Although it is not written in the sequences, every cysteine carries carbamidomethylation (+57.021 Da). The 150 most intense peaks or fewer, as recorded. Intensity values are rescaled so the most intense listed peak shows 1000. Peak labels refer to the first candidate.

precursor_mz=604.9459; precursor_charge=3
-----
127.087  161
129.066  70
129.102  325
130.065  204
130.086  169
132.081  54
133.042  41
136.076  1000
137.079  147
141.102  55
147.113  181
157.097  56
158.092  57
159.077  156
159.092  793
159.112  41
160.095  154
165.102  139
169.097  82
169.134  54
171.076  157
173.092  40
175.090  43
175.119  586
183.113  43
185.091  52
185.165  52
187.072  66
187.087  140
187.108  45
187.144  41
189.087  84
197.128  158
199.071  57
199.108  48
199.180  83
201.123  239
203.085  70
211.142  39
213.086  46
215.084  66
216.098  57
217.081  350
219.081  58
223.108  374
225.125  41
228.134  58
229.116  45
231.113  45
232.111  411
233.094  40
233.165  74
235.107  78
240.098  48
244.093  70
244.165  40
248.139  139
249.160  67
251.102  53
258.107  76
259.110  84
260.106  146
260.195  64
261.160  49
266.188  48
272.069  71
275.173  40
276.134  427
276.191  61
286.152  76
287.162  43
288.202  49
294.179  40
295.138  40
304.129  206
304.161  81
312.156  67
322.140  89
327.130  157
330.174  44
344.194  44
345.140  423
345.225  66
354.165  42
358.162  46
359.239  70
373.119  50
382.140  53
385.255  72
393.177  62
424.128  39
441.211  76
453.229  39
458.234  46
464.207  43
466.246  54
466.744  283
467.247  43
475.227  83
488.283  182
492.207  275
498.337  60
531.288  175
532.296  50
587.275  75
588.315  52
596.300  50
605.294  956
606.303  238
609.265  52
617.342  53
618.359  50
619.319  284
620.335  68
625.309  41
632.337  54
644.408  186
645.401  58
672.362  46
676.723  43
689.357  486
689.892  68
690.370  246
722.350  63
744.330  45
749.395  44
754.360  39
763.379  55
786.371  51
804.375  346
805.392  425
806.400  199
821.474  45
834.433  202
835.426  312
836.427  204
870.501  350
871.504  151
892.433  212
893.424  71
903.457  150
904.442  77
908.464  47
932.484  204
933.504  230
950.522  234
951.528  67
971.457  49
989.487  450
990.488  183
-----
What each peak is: 175.119 is y1 | 359.239 is y3 | 488.283 is y4 | 619.319 is y5 | 892.433 is y7 | 989.487 is y8 | 159.077 is b2 | 322.140 is b3 | 393.177 is b4 | 158.092 is y1-NH3 | 304.129 is b3-H2O | 327.130 is int(TDQ-H2O) | 345.140 is int(TDQ) | 136.076 is Imm-Y | 159.092 is Imm-W | 137.079 is Imm-Y isotope | 160.095 is Imm-W isotope | 990.488 is y8 isotope
Potential peptides:
1. ASYASTDQPSWMELAR | very high
Elemental formula: C78H117N21O27S
Theoretical neutral mass: 1811.8148 Da
Mass error: +0.6 ppm
Backbone bonds with an ion: 9 of 15
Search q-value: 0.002
Neutral mass: 1811.816 Da
Order not shown by the fragments: A1-S2, S5-Q8, S10-W11, L14-A15
Probably co-isolated: VQAM[+15.9949]YIWVDGTGEGLR, charge 3, m/z 604.30; its peaks: 228.134 is b2 | 288.202 is y2 | 345.225 is y3 | 531.288 is y5 | 632.337 is y6 | 689.357 is y7 | 722.350 is b6 | 903.457 is y9

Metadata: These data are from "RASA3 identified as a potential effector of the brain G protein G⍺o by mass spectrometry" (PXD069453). Organism(s): Mus musculus. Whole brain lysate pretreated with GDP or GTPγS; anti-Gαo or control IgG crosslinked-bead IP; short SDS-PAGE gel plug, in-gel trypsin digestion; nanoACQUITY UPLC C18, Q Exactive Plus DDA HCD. Recorded for this sample: material: whole brain lysate immunoprecipitate; treatment: control IgG IP; extract: gel plug in-gel tryptic digest. The proteins had been digested by trypsin. Mass spectrometer: Q Exactive Plus. Fragmentation method: HCD.